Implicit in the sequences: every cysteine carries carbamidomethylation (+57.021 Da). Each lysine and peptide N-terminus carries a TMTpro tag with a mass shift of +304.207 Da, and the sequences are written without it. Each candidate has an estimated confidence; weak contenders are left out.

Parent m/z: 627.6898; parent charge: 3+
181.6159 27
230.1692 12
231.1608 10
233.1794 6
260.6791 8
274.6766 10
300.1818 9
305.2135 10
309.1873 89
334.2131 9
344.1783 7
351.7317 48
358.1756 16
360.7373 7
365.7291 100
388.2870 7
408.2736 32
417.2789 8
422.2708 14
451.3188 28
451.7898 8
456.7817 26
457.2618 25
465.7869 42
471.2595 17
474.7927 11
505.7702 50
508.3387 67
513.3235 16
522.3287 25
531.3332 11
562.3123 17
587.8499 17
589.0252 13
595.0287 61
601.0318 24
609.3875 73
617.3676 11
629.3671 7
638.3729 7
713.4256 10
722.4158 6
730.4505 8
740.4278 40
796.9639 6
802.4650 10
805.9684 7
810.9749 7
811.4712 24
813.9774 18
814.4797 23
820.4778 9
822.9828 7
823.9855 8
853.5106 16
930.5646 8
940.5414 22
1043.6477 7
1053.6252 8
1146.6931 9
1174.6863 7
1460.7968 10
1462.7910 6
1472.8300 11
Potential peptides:
* RSS(ph)LLSLMTGK (90%)
* RS(ph)SLLSLMTGK (5%)
Formula: C66[13C]14H144N17[15N]4O25PS | Monoisotopic mass: 1880.0452 Da | Precursor mass error: +1.3 ppm | Share of listed intensity explained: 62% | Bonds covered: 10 of 10 | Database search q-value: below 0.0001 | Precursor neutral mass: 1880.048 Da | Stretches of unproven order: none
Assigned peaks for the leading candidate: 365.73 b4-98^2+ | 309.19 b3-98^2+ | 609.39 y3 | 508.34 y2 | 595.03 precursor-98^3+ | 505.77 b6-18^2+ | 465.79 b6-98^2+ | 740.43 y4 | 451.32 y1 | 522.33 b7-98^2+ | 940.54 y6 | 471.26 b5^2+ | 587.85 b8-98^2+ | 562.31 b7-18^2+ | 853.51 y5 | 358.18 b3^2+ | 422.27 b5-98^2+ | 617.37 b3-98 | 231.16 b1^2+ | 305.21 tag ion | 274.68 b2^2+ | 730.45 b4-98 | 930.56 b6-98 | 1053.63 y7 | 1043.65 b7-98 | 638.37 b9-98^2+ | 1174.69 b8-98 | 722.42 y4-18

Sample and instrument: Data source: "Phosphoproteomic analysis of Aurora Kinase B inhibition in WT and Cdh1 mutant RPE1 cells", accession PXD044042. The sample analysed here came from Homo sapiens. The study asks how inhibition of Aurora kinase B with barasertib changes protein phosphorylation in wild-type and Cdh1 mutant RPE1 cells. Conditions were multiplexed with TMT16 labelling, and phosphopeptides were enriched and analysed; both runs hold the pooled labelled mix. The sample: strain: RPE1; material: cells; tmt mix: wild type and Cdh1 mutant, barasertib and untreated. The peptides come from proteins digested with trypsin. The fragmentation method was HCD, and the measurements were made on Orbitrap Eclipse.